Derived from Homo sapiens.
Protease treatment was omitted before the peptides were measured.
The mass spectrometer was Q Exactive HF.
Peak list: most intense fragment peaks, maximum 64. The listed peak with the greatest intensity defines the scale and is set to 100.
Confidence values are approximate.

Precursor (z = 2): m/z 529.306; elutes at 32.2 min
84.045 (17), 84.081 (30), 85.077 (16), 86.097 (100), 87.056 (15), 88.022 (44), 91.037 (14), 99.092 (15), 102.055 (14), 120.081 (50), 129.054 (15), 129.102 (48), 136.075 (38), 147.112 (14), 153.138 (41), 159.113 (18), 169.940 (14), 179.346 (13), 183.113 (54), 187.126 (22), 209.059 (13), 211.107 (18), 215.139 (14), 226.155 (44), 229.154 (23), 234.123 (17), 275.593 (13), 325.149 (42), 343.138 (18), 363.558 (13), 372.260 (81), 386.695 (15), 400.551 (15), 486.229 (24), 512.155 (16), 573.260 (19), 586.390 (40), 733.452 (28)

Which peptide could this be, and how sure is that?
  (-17.03)-QVNFTLPKK	secure

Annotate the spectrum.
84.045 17 a(1)
84.081 30 Imm-K-NH3
85.077 16 none
86.097 100 Imm-L/I
87.056 15 Imm-N
88.022 44 none
91.037 14 none
99.092 15 none
102.055 14 none
120.081 50 Imm-F
129.054 15 none
129.102 48 y(1)-H2O
136.075 38 none
147.112 14 y(1)
153.138 41 none
159.113 18 none
169.940 14 none
179.346 13 none
183.113 54 a(2)
187.126 22 none
209.059 13 none
211.107 18 b(2)
215.139 14 internal TL
226.155 44 internal PK
229.154 23 none
234.123 17 none
275.593 13 none
325.149 42 b(3)
343.138 18 none
363.558 13 none
372.260 81 y(3)
386.695 15 none
400.551 15 none
486.229 24 none
512.155 16 none
573.260 19 b(5)
586.390 40 y(5)
733.452 28 y(6)

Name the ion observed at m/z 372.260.
You are looking at y(3) at m/z 372.260, which corresponds to the last 3 residues (PKK), charge 1+.